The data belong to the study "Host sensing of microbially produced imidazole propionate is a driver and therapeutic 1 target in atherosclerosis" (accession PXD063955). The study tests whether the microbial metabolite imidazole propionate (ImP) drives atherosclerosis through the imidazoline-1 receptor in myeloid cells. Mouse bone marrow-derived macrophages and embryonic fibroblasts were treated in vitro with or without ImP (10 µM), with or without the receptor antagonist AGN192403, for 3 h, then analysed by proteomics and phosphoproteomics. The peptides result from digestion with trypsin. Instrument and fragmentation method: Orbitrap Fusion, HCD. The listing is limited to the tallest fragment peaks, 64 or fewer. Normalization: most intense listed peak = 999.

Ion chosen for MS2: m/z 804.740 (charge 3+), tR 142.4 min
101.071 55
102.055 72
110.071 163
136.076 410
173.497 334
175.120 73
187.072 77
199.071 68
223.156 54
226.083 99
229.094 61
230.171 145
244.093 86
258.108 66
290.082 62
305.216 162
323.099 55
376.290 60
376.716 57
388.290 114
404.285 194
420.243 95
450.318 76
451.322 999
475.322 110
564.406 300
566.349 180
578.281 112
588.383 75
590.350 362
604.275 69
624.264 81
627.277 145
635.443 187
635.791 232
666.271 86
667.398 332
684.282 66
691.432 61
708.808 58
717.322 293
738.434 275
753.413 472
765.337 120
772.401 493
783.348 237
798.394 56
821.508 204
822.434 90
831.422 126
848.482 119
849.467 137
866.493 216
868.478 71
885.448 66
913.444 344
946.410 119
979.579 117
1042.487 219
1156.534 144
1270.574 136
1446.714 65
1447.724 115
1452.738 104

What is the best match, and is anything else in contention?
(tmtpro)-VADYC(cam)ENNYIQATDK(tmtpro), probability 0.99

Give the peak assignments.
451.32 y1, 566.35 y2, 667.40 y3, 738.43 y4, 866.49 y5, 979.58 y6, 404.29 b1, 475.32 b2, 590.35 b3, 753.41 b4, 913.44 b5, 1042.49 b6, 1156.53 b7, 1270.57 b8, 848.48 y5-H2O, 849.47 y5-NH3, 376.29 a1, 885.45 a5, 187.07 AD internal, 226.08 EN-H2O internal, 229.09 NN internal, 244.09 EN internal, 290.08 C(cam)E internal, 101.07 immonium Q, 102.06 immonium E, 136.08 immonium Y, 305.22 intact tag

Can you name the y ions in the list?
y1, y2, y3, y4, y5 and y6.